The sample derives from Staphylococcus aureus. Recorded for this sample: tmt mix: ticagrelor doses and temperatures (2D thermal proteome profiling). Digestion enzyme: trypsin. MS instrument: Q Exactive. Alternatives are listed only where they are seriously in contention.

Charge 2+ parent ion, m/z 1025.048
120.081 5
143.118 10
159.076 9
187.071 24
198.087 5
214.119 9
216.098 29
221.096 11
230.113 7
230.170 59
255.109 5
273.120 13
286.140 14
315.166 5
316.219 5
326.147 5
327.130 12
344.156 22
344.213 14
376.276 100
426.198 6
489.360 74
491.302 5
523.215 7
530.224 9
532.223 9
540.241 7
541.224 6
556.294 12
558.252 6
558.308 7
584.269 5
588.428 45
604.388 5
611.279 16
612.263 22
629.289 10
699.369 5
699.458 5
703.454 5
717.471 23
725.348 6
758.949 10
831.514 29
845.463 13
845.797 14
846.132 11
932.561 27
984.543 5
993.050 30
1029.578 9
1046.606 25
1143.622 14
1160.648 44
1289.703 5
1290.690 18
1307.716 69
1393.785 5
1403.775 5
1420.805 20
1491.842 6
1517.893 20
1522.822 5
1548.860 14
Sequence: DAVNTGAIFNNTNEVLK(tmt) (prob. 99%)
Modified residues: a TMT 6/10/11-plex tag on K17
Formula: C86[13C]4H146N23[15N]O30
Theoretical neutral mass: 2048.0741 Da
Explained intensity: 77%
Neutral mass: 2048.081 Da
Annotated peaks: 376.28 y1+; 489.36 y2+; 588.43 y3+; 717.47 y4+; 831.51 y5+; 932.56 y6+; 1046.61 y7+; 1160.65 y8+; 1307.72 y9+; 1420.81 y10+; 1491.84 y11+; 1548.86 y12+; 187.07 b2+; 286.14 b3+; 558.25 b6+; 629.29 b7+; 699.46 y4-H2O+; 1029.58 y7-NH3+; 1143.62 y8-NH3+; 1289.70 y9-H2O+; 1290.69 y9-NH3+; 1403.78 y10-NH3+; 540.24 b6-H2O+; 541.22 b6-NH3+; 611.28 b7-H2O+; 612.26 b7-NH3+; 725.35 b8-NH3+; 159.08 a2+; 198.09 internal NT-H2O; 214.12 internal VN; 216.10 internal NT; 230.11 internal TGA; 255.11 internal NTG-H2O; 273.12 internal NTG; 315.17 internal VNT; 344.16 internal NTGA; 120.08 immonium F; 230.17 tag ion